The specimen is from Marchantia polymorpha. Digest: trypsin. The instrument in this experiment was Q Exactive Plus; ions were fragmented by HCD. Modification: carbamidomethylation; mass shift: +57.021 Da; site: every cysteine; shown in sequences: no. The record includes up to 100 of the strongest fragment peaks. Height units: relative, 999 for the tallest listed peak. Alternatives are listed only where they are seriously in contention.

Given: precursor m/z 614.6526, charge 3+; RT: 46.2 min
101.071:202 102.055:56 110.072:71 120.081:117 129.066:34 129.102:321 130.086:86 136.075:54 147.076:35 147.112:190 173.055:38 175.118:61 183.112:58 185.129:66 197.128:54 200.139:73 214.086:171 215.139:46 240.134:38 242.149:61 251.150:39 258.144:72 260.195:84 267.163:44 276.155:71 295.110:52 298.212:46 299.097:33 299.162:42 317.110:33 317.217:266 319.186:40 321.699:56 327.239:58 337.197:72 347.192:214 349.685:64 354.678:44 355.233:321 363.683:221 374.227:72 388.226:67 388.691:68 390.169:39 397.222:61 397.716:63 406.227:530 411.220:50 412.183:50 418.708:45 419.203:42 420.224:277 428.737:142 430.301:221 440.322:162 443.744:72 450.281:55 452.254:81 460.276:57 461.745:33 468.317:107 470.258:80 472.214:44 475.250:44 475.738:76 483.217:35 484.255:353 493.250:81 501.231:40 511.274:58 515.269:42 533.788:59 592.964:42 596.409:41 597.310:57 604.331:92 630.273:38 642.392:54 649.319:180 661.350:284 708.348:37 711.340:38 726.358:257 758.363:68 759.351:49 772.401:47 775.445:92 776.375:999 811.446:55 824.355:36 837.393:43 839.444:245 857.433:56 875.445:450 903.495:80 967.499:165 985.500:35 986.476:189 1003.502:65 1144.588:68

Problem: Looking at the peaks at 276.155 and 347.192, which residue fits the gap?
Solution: It works out to 71.037, which fits alanine (A) (residue mass 71.037).

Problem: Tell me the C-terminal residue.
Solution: K (lysine).

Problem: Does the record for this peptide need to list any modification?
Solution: Yes - oxidation on M5 and deamidation on N10.

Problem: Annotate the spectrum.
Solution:
147.112  y1 +K
276.155  y2 +E
347.192  y3 +A
460.276  y4 +I
604.331  y6 +GS
661.350  y7 +G
776.375  y8 +N[Deamidated]
388.691  y8(2+)
875.445  y9 +V
1003.502  y10 +Q
857.433  y16(2+)
200.139  b2 +KA
337.197  b3 +H
450.281  b4 +L
597.310  b5 +M[Oxidation]
299.162  b5(2+)
726.358  b6 +E
363.683  b6(2+)
839.444  b7 +I
420.224  b7(2+)
967.499  b8 +Q
484.255  b8(2+)
533.788  b9(2+) +V
129.102  y1-H2O
130.086  y1-NH3
258.144  y2-H2O
758.363  y8-H2O
759.351  y8-NH3
985.500  y10-H2O
986.476  y10-NH3
493.250  y10-H2O(2+)
183.112  b2-NH3
319.186  b3-H2O
708.348  b6-H2O
354.678  b6-H2O(2+)
775.445  b7-CH4SO
411.220  b7-H2O(2+)
475.250  b8-H2O(2+)
475.738  b8-NH3(2+)
811.446  a7
173.055  int(N[Deamidated]G)
185.129  int(IA)
242.149  int(IQ)
251.150  int(HL)
317.110  int(N[Deamidated]GGS)
390.169  int(LM[Oxidation]E)
470.258  int(EIQV)
101.071  imm(Q)
102.055  imm(E)
110.072  imm(H)

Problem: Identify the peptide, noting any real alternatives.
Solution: KAHLM[Oxidation]EIQVN[Deamidated]GGSIAEK
Confidence: 99%

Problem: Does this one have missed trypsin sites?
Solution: 1 missed, following K1.

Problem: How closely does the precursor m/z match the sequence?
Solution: The m/z calculates to 614.6524, so the error is +0.4 ppm.

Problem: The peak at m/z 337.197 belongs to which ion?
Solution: m/z: 337.197 | Ion: b3 | Description: the first 3 residues (KAH), charge 1+